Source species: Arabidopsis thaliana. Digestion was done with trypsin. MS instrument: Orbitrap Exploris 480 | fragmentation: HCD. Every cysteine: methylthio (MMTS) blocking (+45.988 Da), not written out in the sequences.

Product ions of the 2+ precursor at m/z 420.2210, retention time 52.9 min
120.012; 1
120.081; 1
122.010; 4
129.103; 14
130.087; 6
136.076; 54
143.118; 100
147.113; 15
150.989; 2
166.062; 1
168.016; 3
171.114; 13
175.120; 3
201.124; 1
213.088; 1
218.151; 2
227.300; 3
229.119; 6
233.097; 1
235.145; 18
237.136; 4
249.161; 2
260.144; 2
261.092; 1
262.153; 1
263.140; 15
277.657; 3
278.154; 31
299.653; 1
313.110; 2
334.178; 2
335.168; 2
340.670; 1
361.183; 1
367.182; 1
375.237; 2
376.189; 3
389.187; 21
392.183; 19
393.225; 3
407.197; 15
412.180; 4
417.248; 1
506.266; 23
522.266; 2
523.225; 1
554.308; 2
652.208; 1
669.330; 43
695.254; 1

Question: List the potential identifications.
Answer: GLYVEMK
Match confidence: 0.99
Not ruled out: nothing close

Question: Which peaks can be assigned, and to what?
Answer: a(2) at 143.118 | Imm-Y at 136.076 | y(5) at 669.330 | y(2) at 278.154 | y(4) at 506.266 | y(3)-H2O at 389.187 | internal YVE at 392.183 | internal YV-CO at 235.145 | y(3) at 407.197 | y(1) at 147.113 | internal YV at 263.140 | y(1)-H2O at 129.103 | b(2) at 171.114 | internal VE at 229.119 | y(1)-NH3 at 130.087 | y(5)²⁺ at 335.168 | y(2)-H2O at 260.144 | b(3) at 334.178 | internal EM at 261.092 | internal VE-CO at 201.124 | internal YVEM at 523.225 | internal EM-CO at 233.097

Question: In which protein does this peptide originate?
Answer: DEAD-box ATP-dependent RNA helicase 38 (RH38, Q93ZG7), residues 105 to 111 (shared; other genes: 3).

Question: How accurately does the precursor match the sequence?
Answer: Expected m/z 420.2202; deviation +1.9 ppm.

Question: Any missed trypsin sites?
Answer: No missed sites.

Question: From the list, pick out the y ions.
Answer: y1, y2, y3, y4 and y5.